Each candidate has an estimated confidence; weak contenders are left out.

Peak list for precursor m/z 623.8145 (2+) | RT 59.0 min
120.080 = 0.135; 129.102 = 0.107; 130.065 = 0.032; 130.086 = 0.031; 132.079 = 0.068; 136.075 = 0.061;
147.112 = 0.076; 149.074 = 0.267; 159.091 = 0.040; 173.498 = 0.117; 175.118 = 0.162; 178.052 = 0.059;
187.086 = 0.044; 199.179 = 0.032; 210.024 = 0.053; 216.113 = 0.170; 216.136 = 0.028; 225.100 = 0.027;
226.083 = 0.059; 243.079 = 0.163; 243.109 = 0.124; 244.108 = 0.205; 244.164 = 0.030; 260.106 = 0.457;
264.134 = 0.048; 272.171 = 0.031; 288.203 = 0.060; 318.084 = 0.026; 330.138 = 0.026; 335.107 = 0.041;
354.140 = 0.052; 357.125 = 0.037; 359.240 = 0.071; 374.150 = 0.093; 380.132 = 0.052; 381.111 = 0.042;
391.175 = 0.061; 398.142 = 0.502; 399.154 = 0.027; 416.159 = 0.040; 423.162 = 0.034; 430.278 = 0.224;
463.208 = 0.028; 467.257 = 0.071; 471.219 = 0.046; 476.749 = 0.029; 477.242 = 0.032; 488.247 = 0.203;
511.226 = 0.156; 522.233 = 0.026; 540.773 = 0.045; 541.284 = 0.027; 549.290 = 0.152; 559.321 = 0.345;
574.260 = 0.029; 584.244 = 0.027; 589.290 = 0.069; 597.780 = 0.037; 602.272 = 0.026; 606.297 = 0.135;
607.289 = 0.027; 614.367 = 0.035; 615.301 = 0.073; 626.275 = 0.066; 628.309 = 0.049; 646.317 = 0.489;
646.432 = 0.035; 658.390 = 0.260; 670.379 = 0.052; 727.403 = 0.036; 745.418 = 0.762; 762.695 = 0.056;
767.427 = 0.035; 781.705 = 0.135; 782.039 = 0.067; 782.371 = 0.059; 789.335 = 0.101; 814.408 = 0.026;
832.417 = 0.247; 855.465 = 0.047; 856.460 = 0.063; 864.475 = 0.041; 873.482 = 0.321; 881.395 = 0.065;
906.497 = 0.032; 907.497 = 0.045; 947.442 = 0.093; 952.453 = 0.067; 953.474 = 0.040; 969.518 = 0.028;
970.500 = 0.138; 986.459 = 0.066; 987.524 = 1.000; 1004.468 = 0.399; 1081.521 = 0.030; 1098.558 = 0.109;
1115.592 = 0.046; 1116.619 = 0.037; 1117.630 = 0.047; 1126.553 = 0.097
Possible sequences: {"MQNQSVEAALR": "firm"}
Mods: none; Intensity explained: 44%; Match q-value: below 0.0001; Order not fixed by the main ion series: none
Peak identities: {"y1": 175.12, "b2-NH3": 243.08, "int(QN)": 243.11, "b2": 260.11, "y2": 288.20, "b3-NH3": 357.13, "y3": 359.24, "b3": 374.15, "y4": 430.28, "y10-H2O^2": 549.29, "y5": 559.32, "precursor-NH3^2": 615.30, "y6": 658.39, "y7-H2O": 727.40, "y7": 745.42, "y8-H2O": 855.47, "y8-NH3": 856.46, "y8": 873.48, "y9-H2O": 969.52, "y9-NH3": 970.50, "y9": 987.52, "y10-NH3": 1098.56, "y10": 1115.59}
Likely interfering peptide: GWGDSVGTPSER, charge 2, m/z 624.29; its peaks: b2 244.11, b4 416.16, y4 488.25, y6 646.32, y8 832.42, y9 947.44, y10 1004.47

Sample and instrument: The origin of the sample is Mus musculus. Digestion of the proteins employed trypsin. Fragmentation: HCD; instrument: Orbitrap Fusion Lumos.